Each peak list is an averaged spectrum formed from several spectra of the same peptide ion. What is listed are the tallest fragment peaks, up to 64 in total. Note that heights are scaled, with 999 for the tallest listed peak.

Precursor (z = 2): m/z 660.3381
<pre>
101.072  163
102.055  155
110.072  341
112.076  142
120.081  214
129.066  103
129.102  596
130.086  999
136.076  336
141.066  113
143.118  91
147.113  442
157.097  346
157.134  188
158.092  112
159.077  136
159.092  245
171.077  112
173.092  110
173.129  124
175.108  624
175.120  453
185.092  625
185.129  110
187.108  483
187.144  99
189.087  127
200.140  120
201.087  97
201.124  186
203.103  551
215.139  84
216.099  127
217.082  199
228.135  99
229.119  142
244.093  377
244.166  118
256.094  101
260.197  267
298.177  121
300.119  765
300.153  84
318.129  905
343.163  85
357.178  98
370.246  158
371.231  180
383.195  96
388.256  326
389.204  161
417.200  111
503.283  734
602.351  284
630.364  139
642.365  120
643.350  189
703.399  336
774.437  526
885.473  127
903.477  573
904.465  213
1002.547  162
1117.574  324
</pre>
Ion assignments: y1 = 147.113 | y2 = 260.197 | y3 = 388.256 | y4 = 503.283 | y5 = 602.351 | y6 = 703.399 | y7 = 774.437 | y8 = 903.477 | y9 = 1002.547 | y10 = 1117.574 | b2 = 203.103 | b3 = 318.129 | b4 = 417.200 | y1-H2O = 129.102 | y1-NH3 = 130.086 | y3-H2O = 370.246 | y3-NH3 = 371.231 | y8-H2O = 885.473 | b2-H2O = 185.092 | b3-H2O = 300.119 | a2 = 175.108 | a4 = 389.204 | internal AT = 173.092 | internal TV-CO = 173.129 | internal TD-CO = 189.087 | internal EA = 201.087 | internal TV = 201.124 | internal N[Deamidated]Q-CO = 216.099 | internal TD = 217.082 | internal VE = 229.119 | internal N[Deamidated]Q = 244.093 | internal VEA = 300.153 | internal VN[Deamidated]Q = 343.163 | internal N[Deamidated]QI = 357.178 | imm Q = 101.072 | imm E = 102.055
Suggested sequence: TTDVEATVN[Deamidated]QIK
Conf.: 99%
Modifications: deamidation on N9
Calculated monoisotopic mass: 1318.6616 Da
Share of listed intensity explained: 70%
From protein: 4-hydroxy-3-methylbut-2-en-1-yl diphosphate synthase (flavodoxin) (ispG, P62620)
Organism: Escherichia coli
Residues the ladder does not order: none

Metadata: The biological material was derived from Escherichia coli. Which fragmentation method? HCD.